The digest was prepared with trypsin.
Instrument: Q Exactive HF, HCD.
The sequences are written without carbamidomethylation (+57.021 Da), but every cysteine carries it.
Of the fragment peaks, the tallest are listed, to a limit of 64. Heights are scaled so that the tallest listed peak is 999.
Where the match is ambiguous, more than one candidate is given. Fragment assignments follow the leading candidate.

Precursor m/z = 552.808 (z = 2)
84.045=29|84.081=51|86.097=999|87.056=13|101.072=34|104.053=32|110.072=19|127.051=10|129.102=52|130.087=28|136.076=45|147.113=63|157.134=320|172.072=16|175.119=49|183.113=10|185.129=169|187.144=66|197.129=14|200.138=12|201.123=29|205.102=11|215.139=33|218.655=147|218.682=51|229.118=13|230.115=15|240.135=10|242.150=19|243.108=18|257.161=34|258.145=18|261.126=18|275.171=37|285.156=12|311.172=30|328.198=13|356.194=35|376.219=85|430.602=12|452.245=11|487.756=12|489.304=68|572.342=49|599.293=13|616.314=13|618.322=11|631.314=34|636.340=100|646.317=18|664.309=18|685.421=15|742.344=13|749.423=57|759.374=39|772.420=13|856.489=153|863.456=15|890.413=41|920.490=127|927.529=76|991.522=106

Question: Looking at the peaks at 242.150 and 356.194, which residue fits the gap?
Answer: Delta = 114.044; match: asparagine (N) (residue mass 114.043).

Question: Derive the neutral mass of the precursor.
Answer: From (m/z − 1.00728) × 2 we get 1103.601 Da.

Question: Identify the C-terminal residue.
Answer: Lysine (K)

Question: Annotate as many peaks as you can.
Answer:
y1	147.113
y2	275.171
y3	376.219
y4	489.304
y5	636.340
y6	749.423
y7	863.456
y8	920.490
y9	991.522
b2	185.129
b3	242.150
b4	356.194
b6	616.314
y1-H2O	129.102
y1-NH3	130.087
y2-H2O	257.161
y2-NH3	258.145
y5-CH4SO	572.342
y5-H2O	618.322
y6-CH4SO	685.421
y8-CH4SO	856.489
y9-CH4SO	927.529
y9-NH3++	487.756
b5-NH3	452.245
b6-NH3	599.293
a2	157.134
a4	328.198
internal GN	172.072
internal LT-CO	187.144
internal LT-H2O	197.129
internal LT	215.139
internal TQ	230.115
internal AGN	243.108
internal IM(ox)	261.126
internal GNI	285.156
imm(Q-NH3)	84.045
imm(K-NH3)	84.081
imm(L/I)	86.097
imm(N)	87.056
imm(Q)	101.072
imm(M)	104.053

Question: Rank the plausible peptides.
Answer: {"IAGNIM(ox)LTQK": "very strong, 99%"}

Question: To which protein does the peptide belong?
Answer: GEO07753p1 (Dmel\CG11151, Q9VY92), residues 95 to 104.